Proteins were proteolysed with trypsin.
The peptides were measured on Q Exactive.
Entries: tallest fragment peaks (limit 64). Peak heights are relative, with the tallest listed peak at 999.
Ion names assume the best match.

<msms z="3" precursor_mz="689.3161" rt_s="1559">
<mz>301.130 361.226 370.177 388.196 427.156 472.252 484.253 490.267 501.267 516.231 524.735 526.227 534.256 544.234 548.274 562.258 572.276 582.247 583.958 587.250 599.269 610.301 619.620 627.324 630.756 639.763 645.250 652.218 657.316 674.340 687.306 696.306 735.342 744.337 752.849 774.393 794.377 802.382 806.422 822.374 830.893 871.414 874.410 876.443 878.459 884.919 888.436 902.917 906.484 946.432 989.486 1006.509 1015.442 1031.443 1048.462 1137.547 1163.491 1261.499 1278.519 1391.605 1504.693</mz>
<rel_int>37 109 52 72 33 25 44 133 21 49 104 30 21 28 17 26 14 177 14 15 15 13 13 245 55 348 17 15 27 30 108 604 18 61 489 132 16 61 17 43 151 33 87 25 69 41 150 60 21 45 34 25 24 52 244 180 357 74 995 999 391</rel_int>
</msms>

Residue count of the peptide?
Its length is 19 residues.

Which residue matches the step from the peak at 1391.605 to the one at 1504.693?
For a gap of 113.088, the match is leucine or isoleucine (L/I), with residue mass 113.084.

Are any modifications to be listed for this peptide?
Yes, the peptide has carbamidomethylation on C12.

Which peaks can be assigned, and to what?
m/z 361.226: y3 +SVR
m/z 490.267: y4 +E
m/z 627.324: y5 +H
m/z 774.393: y6 +F
m/z 888.436: y7 +N
m/z 1048.462: y8 +C[Carbamidomethyl]
m/z 524.735: y8++
m/z 1163.491: y9 +D
m/z 582.247: y9++
m/z 1278.519: y10 +D
m/z 639.763: y10++
m/z 1391.605: y11 +L
m/z 696.306: y11++
m/z 1504.693: y12 +I
m/z 752.849: y12++
m/z 802.382: y13++ +V
m/z 830.893: y14++ +G
m/z 874.410: y15++ +S
m/z 902.917: y16++ +G
m/z 946.432: y17++ +S
m/z 472.252: y4-H2O
m/z 610.301: y5-NH3
m/z 871.414: y7-NH3
m/z 1031.443: y8-NH3
m/z 1261.499: y10-NH3
m/z 630.756: y10-H2O++
m/z 687.306: y11-H2O++
m/z 744.337: y12-NH3++
m/z 822.374: y14-NH3++
m/z 544.234: b7-H2O
m/z 657.316: b8-H2O

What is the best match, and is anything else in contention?
SSSGSGVILDDC[Carbamidomethyl]NFHESVR
Reliability: 99%
Competing matches: n/a

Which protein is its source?
AP-4 complex subunit mu (AP4M, Q9SB50), residues 248 to 266.